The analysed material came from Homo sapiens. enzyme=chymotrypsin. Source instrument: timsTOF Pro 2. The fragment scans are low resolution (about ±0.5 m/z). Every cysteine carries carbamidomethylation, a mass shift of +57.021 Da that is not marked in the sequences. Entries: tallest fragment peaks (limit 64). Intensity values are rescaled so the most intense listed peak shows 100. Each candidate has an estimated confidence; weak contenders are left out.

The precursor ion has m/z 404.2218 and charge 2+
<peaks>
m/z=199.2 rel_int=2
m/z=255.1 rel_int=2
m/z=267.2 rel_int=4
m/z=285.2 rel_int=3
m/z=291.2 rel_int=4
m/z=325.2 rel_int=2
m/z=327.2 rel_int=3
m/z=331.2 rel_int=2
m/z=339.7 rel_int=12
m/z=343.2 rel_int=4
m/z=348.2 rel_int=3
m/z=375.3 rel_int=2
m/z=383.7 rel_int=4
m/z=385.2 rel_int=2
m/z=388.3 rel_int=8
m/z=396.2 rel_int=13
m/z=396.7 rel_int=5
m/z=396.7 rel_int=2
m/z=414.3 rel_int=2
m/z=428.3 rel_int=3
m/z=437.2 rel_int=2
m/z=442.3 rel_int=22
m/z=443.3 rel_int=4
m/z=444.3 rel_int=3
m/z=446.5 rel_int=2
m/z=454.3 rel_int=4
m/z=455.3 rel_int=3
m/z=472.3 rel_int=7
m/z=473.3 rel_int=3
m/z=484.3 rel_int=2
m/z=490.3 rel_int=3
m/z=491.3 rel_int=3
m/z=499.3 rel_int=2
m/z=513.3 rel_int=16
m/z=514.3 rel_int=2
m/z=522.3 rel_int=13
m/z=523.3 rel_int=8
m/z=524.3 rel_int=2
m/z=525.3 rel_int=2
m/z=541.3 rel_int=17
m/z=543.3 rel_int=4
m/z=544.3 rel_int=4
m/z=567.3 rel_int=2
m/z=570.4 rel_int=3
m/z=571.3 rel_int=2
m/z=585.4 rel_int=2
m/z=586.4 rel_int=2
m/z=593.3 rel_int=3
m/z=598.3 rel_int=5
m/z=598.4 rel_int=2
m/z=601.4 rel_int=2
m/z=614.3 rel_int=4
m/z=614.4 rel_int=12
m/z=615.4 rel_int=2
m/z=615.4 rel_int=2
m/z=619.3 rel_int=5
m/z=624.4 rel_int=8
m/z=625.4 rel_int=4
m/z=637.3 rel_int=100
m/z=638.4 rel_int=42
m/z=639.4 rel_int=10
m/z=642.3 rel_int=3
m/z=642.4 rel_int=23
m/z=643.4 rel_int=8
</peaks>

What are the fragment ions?
| m/z | ion |
|---|---|
| 267.2 | y2 |
| 348.2 | y3-H2O |
| 442.3 | b4 |
| 443.3 | b4 iso1 |
| 513.3 | a5 |
| 522.3 | y4 |
| 541.3 | b5 |
| 614.4 | a6 |
| 619.3 | y5-H2O |
| 624.4 | b6-H2O |
| 637.3 | y5 |
| 638.4 | y5 iso1 |
| 642.4 | b6 |
| 643.4 | b6 iso1 |

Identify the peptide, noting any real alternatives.
GLDRVTF (confidence 0.99)

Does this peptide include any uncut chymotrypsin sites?
It contains 1, located after L2.

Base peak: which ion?
The signal at m/z 637.3 corresponds to y5, namely the last 5 residues (DRVTF), charge 1+.